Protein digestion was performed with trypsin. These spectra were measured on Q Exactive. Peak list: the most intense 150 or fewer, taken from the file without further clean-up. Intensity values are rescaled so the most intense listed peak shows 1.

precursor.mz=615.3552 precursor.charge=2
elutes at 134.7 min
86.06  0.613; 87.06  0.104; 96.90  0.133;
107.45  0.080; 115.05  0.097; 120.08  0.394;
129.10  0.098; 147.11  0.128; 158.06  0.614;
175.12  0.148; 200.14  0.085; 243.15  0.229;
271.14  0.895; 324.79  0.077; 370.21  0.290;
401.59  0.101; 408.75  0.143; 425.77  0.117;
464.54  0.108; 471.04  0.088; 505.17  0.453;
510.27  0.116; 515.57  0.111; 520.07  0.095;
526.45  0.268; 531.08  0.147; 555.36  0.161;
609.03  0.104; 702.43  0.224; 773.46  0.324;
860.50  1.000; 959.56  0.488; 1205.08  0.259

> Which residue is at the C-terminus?
Arginine (R)

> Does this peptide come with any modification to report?
Yes. To be listed: carbamylation on the N-terminus.

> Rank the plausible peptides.
(carb)-NIVSAFGIIPR
Est. probability: 90%

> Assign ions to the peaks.
860.50: y_8
271.14: b_2
158.06: b_1
959.56: y_9
120.08: imm(F)
773.46: y_7
370.21: b_3
243.15: a_2
702.43: y_6
555.36: y_5
175.12: y_1
510.27: b_5-H2O
87.06: imm(N)